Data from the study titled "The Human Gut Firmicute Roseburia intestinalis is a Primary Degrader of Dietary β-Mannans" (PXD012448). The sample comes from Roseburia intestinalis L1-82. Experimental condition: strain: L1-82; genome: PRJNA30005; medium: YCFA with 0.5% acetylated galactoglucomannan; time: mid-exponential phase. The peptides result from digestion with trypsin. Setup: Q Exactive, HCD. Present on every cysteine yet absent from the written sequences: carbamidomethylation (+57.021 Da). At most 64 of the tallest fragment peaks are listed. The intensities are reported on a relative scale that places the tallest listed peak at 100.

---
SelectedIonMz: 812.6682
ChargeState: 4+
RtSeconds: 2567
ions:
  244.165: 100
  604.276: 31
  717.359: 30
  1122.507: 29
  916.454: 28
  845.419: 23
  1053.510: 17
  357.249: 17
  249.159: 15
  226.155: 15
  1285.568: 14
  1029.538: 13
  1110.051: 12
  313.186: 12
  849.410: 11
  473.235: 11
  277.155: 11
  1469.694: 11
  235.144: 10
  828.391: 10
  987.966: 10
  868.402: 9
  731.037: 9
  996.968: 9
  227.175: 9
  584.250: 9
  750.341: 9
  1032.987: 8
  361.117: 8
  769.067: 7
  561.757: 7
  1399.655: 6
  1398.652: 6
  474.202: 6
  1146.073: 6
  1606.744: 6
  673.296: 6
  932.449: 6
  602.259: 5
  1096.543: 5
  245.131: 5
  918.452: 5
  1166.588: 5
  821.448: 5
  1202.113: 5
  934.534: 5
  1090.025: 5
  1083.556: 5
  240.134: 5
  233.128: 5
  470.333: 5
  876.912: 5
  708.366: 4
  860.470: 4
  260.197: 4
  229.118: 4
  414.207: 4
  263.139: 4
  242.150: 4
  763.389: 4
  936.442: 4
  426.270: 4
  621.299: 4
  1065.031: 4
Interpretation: YVSRDEVSADYIAHEKEILLAQIMNDPK, probability 0.99
Elemental formula: C143H227N37O47S | Calculated monoisotopic mass: 3246.6231 Da | Precursor error: +6.3 ppm | Share of listed intensity explained: 81% | Backbone bonds with an ion: 21 of 27 | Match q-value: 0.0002 | Protein: Elongation factor Ts (tsf, C7GBS4) | Organism: Roseburia intestinalis | Stretches of unproven order: Y1-V2, S3-D5, A9-D10, N25-D26, P27-K28
Annotation:
244.165,y2
473.235,y4
604.276,y5
717.359,y6
845.419,y7
916.454,y8
1029.538,y9
821.448,y14++
263.139,b2
621.299,b5
750.341,b6
849.410,b7
936.442,b8
1122.507,b10
561.757,b10++
1285.568,b11
1398.652,b12
1469.694,b13
1606.744,b14
868.402,b15++
932.449,b16++
996.968,b17++
1053.510,b18++
1110.051,b19++
1166.588,b20++
1202.113,b21++
226.155,y2-H2O
828.391,y7-NH3
414.207,y7-H2O++
245.131,b2-H2O
987.966,b17-H2O++
235.144,a2
227.175,internal IL
229.118,internal EV
242.150,internal QI
249.159,internal YI-CO
277.155,internal YI
313.186,internal LAQ
361.117,internal MND
426.270,internal LLAQ
474.202,internal IMND
1399.655,b12 13C